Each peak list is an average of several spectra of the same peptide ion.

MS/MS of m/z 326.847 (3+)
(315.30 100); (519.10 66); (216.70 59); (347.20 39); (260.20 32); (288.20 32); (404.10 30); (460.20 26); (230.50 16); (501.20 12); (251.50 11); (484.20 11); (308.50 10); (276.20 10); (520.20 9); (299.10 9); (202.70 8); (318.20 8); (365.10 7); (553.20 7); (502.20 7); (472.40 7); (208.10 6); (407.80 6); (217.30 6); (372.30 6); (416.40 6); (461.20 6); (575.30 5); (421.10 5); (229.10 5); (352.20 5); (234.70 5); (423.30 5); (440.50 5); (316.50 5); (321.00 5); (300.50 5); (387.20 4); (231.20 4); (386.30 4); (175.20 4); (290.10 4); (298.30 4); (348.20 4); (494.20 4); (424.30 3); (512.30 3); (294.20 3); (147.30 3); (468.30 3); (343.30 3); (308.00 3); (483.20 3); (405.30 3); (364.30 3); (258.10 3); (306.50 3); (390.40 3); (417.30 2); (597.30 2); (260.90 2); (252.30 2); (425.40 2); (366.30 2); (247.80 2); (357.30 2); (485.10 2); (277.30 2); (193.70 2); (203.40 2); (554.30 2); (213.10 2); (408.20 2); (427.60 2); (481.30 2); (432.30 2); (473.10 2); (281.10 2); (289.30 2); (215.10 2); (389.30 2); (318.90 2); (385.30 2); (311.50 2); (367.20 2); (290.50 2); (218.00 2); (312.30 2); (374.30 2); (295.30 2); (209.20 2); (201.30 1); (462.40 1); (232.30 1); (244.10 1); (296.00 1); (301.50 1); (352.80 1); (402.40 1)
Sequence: KFAIDQEK
Posterior probability: 99%
PTMs: none; Formula: C44H71N11O14; Protein match: Transaldolase B (talB, P0A870); Residues: 301-308; Organism: Escherichia coli
Interpreted peaks: y3++ = 202.70, b4++ = 230.50, y4++ = 260.20, y2 or b2 = 276.20, b5++ = 288.20, b3 = 347.20, y3 = 404.10, y3 iso1 = 405.30, b4 = 460.20, b4 iso1 = 461.20, y4-H2O = 501.20, y4 = 519.10, y4 iso1 = 520.20, b5 = 575.30

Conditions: The sample was taken from Escherichia coli. Note that fragmentation was by CID. Fragment masses are of low resolution, good to about 0.5 m/z.